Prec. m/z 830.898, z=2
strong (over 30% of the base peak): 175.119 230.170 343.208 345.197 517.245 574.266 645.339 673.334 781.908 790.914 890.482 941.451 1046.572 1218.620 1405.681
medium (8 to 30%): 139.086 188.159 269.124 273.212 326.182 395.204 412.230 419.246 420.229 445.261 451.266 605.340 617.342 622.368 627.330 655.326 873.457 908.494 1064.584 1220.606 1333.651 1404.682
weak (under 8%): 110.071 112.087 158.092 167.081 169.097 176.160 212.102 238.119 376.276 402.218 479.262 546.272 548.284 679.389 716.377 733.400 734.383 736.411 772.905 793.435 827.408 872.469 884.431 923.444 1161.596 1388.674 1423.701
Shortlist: {"[TMT6plex]-DGDGVPGGGPLS[Phospho]PAR": "99%"}
Mods: a TMT 6/10/11-plex tag on the N-terminus and phosphorylation on S12
Elemental formula: C64[13C]4H111N19[15N]O26P
Share of listed intensity explained: 74%
Bonds covered: 10 of 14
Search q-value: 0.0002
From protein: Rho guanine nucleotide exchange factor 1 (ARHGEF1, Q92888)
Position in protein: 852-866
Protein's organism: Homo sapiens
Order not shown by the fragments: P6-G7, P10-S12, P13-A14
Interpreted peaks:
| m/z | ion |
|---|---|
| 645.34 | a5 |
| 517.25 | b3 |
| 781.91 | prec-H3PO4^2 |
| 574.27 | b4 |
| 890.48 | y10-H3PO4 |
| 673.33 | b5 |
| 1046.57 | y12-H3PO4 |
| 343.21 | y3 |
| 175.12 | y1 |
| 230.17 | cleaved tag |
| 1218.62 | y14-H3PO4 |
| 941.45 | b9 |
| 345.20 | b1 |
| 269.12 | int. PGGG |
| 326.18 | y3-NH3 |
| 622.37 | y6-H3PO4 |
| 412.23 | y4-H3PO4 |
| 1220.61 | b12-H3PO4 |
| 655.33 | b5-H2O |
| 402.22 | b2 |
| 884.43 | b8 |
| 679.39 | y7-H3PO4 |
| 112.09 | imm R-NH3 |
| 169.10 | int. PA |
| 158.09 | y1-NH3 |
| 479.26 | int. PGGGPL |
| 736.41 | y8-H3PO4 |
| 827.41 | b7 |
| 793.44 | y9-H3PO4 |
| 546.27 | a4 |
| 1161.60 | y13-H3PO4 |
| 923.44 | b9-H2O |
| 212.10 | int. PGG |

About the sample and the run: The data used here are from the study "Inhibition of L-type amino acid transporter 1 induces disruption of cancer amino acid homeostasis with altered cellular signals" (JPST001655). In terms of species, the sample is from Homo sapiens. Sample details: material: biliary tract cancer cells; strain: KKU-100; time: 30 min; extract: Fe(III)-IMAC phosphopeptide enrichment. Protein cleavage by trypsin. Data were collected on Q Exactive.